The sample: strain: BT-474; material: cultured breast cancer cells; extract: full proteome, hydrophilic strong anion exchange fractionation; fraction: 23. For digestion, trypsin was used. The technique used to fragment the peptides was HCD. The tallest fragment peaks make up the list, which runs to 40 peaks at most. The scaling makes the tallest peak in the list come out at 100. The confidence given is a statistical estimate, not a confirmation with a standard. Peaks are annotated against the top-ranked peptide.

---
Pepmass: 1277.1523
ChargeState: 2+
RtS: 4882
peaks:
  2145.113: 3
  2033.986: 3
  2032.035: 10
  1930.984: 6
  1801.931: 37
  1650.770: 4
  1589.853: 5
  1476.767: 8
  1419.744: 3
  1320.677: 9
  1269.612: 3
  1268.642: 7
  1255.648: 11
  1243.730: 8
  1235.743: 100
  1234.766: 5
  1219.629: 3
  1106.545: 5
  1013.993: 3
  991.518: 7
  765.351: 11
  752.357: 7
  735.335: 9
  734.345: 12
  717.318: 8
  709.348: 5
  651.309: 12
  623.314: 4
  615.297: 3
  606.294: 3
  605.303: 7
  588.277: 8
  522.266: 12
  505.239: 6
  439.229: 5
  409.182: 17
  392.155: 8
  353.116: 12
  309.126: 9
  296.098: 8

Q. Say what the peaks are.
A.
439.23 → y_3 +TYR
651.31 → y_5 +PD
765.35 → y_6 +N
991.52 → y_8 +LI
1106.55 → y_9 +D
1219.63 → y_10 +I
1320.68 → y_11 +T
1419.74 → y_12 +V
1476.77 → y_13 +G
1589.85 → y_14 +L
1801.93 → y_16 +PD
1930.98 → y_17 +E
2032.04 → y_18 +T
2145.11 → y_19 +L
296.10 → b_2 +(carb)-HD
409.18 → b_3 +L
522.27 → b_4 +L
623.31 → b_5 +T
752.36 → b_6 +E
605.30 → b_5-18
734.35 → b_6-18

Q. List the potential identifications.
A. (carb)-HDLLTEPDLGVTIDLINPDTYR
Match probability: 99%